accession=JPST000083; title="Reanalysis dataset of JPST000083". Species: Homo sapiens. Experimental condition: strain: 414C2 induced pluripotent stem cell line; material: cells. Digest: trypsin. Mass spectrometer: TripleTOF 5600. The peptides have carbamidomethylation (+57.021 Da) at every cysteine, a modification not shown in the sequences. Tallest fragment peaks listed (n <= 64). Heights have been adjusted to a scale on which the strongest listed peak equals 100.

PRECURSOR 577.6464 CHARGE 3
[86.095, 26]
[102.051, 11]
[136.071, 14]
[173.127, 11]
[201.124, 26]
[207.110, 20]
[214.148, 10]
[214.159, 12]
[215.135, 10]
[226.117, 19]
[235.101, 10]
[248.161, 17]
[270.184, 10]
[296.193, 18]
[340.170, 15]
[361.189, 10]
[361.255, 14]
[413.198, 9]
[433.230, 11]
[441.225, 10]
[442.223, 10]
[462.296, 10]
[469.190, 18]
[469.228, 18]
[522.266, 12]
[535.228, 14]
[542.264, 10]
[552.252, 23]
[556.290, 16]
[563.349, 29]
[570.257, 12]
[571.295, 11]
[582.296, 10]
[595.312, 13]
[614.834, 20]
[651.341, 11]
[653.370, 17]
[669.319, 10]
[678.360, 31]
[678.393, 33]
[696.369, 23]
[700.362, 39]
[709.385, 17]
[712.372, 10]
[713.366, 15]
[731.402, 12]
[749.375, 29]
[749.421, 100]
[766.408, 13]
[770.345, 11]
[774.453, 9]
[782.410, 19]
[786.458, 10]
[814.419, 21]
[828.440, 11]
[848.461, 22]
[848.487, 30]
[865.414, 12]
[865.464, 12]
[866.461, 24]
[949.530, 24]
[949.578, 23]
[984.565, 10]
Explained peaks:
  749.421 y7
  700.362 y13-H2O^2
  678.360 y6
  563.349 y5
  201.124 b2
  86.095 immonium L/I
  949.530 y9
  848.461 y8
  782.410 b7
  296.193 b3-H2O
  653.370 b6
  248.161 y2
  570.257 PQNET internal
  865.464 b8-H2O
  731.402 y7-H2O
  173.127 a2
  462.296 y4
Best hit: LSLPQNETVADTTLTK, confident
Theoretical neutral mass: 1729.9098 Da
Share of listed intensity explained: 38%
Protein match: Echinoderm microtubule-associated protein-like 4 (EML4, Q9HC35)
Order taken from the database: L1-S2, L3-N6, T13-L14, T15-K16